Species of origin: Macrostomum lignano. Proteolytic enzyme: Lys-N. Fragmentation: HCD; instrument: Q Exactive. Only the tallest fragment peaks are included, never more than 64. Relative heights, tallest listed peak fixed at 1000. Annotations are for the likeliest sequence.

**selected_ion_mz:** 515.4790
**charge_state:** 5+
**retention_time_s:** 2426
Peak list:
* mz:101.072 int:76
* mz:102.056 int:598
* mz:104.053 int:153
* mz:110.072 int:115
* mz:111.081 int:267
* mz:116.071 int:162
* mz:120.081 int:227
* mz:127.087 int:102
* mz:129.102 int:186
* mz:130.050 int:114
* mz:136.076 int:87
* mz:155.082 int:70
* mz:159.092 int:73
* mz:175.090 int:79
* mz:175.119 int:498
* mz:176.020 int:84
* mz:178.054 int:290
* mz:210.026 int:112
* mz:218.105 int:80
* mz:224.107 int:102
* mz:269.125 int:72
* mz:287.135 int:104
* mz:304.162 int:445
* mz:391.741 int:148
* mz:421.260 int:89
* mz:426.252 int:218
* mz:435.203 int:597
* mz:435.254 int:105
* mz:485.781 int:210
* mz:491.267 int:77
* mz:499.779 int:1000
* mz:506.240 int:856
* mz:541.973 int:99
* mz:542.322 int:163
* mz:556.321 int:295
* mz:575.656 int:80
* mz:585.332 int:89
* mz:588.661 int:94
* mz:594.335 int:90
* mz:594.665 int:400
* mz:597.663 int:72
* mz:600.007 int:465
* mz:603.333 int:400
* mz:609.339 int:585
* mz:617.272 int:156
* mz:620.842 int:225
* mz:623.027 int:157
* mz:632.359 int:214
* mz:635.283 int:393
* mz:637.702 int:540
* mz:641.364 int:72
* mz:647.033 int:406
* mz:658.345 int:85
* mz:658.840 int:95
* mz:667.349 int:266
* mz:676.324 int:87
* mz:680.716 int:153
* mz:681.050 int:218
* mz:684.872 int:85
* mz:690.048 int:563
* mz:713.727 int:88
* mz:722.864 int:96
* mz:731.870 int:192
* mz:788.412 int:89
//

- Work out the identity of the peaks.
  y1 +R (175.119) | y2 +E (304.162) | y3 +M (435.203) | y3^2+ (218.105) | y4 +A (506.240) | y5 +E (635.283) | y11^2+ (667.349) | y12^2+ +E (731.870) | y13^2+ +L (788.412) | b7^2+ (391.741) | b8^2+ +S (435.254) | b9^2+ +E (499.779) | b10^2+ +L (556.321) | b11^2+ +E (620.842) | b12^2+ +Q (684.872) | b14^3+ +VR (541.973) | b15^3+ +T (575.656) | b16^3+ +T (609.339) | b17^3+ +L (647.033) | b18^3+ +E (690.048) | b19^3+ +A (713.727) | y2-17 (287.135) | y5-18 (617.272) | y11-18^2+ (658.345) | y11-17^2+ (658.840) | y12-18^2+ (722.864) | b8-18^2+ (426.252) | b9-17^2+ (491.267) | imm. Q (101.072) | imm. E (102.056) | imm. M (104.053)

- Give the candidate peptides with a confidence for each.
  KRRAAAQSELEQVRTTLEAMER, 99%

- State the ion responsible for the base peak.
  The ion b9^2+ accounts for m/z 499.779: the first 9 residues (KRRAAAQSE), charge 2+.

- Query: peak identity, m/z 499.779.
  m/z 499.779, ion b9^2+, the first 9 residues (KRRAAAQSE), charge 2+.

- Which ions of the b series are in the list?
  b7, b8, b9, b10, b11, b12, b14, b15, b16, b17, b18 and b19.